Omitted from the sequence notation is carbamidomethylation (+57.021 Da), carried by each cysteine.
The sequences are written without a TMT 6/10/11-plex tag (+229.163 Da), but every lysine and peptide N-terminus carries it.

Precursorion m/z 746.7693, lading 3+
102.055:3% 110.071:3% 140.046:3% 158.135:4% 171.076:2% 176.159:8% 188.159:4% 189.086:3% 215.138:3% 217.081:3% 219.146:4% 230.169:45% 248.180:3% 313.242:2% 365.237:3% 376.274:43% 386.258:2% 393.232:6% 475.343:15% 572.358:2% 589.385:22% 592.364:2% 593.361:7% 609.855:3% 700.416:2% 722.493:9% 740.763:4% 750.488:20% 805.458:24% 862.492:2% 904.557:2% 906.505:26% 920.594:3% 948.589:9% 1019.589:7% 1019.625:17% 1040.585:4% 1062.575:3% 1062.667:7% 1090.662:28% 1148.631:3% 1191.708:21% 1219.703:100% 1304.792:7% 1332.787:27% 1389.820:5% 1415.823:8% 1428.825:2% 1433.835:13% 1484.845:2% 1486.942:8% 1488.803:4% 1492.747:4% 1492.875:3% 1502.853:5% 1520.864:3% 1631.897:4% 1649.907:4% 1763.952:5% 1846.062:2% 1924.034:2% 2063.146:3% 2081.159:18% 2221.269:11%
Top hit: YKPTAAEITSENVK
Est. probability: 99%
Alternative assignments: none
Modifications: only the fixed ones
Calculated monoisotopic mass: 2237.2876 Da
Error: -0.7 ppm
Share of listed intensity explained: 82%
Bond coverage: 12 of 13
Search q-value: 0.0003
From protein: Protein disulfide-isomerase (NEMVEDRAFT_v1g118540, A7SHH5)
Protein's organism: Nematostella vectensis
Precursor neutral mass: 2237.286 Da
Residues whose order the peaks leave open: P3-T4
Explained peaks: 376.274 -> y1, 475.343 -> y2, 589.385 -> y3, 805.458 -> y5, 906.505 -> y6, 1019.589 -> y7, 1148.631 -> y8, 1488.803 -> y12, 1846.062 -> y13, 393.232 -> b1, 750.488 -> b2, 948.589 -> b4, 1019.625 -> b5, 1090.662 -> b6, 1219.703 -> b7, 1332.787 -> b8, 1433.835 -> b9, 1520.864 -> b10, 1649.907 -> b11, 1763.952 -> b12, 572.358 -> y3-NH3, 700.416 -> y4-H2O, 1415.823 -> b9-H2O, 1502.853 -> b10-H2O, 1631.897 -> b11-H2O, 365.237 -> a1, 722.493 -> a2, 920.594 -> a4, 1062.667 -> a6, 1191.708 -> a7, 1304.792 -> a8, 1492.875 -> a10, 740.763 -> parent-H2O^3+, 171.076 -> internal TS-H2O, 189.086 -> internal TS, 215.138 -> internal IT, 217.081 -> internal SE, 102.055 -> imm. E, 230.169 -> cleaved tag

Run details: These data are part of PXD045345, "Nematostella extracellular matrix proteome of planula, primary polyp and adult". Species of origin: Nematostella vectensis. Sample details: material: decellularized mesoglea (extracellular matrix). Proteolysis: trypsin. The mass spectrometer used for acquisition was Q Exactive.